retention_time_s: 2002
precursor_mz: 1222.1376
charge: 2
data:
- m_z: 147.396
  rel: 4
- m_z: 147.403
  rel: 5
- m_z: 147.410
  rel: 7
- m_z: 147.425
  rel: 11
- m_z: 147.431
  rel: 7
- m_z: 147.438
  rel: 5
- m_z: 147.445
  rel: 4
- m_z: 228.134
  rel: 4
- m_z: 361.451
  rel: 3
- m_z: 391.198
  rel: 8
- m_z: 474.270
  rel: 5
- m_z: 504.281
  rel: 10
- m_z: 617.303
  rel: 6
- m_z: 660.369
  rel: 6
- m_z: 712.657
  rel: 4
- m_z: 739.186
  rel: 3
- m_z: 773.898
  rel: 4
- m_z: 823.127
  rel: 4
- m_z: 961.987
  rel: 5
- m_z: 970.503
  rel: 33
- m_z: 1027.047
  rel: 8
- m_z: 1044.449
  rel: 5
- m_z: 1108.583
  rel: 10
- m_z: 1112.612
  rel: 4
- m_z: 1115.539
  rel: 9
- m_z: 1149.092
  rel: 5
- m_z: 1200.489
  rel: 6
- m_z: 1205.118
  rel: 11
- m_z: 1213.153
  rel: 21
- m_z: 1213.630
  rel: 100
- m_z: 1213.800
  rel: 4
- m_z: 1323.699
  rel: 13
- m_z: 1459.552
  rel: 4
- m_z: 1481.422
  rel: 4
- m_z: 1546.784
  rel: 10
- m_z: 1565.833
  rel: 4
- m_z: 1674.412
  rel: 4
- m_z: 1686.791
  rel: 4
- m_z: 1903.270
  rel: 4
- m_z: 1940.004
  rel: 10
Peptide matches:
#1 QVYIPNYNKPNPNQISVNNVK | 90%
Modified residues: none
Calculated mass: 2442.2656 Da
Error: -2.0 ppm
Bonds covered: 9 of 20
Precursor neutral mass: 2442.261 Da
Fragment annotation:
474.27  y4
660.37  y6
1112.61  y10
1323.70  y12
1565.83  y14
1940.00  y17
970.50  y17++
1027.05  y18++
1108.58  y19++
228.13  b2
391.20  b3
504.28  b4
1149.09  b20++
961.99  y17-NH3++
1213.15  precursor-H2O++
1213.63  precursor-NH3++
617.30  int PNYNK

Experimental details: Sample conditions: run type: standard. Fragmentation = HCD. Origin: chemical peptide synthesis.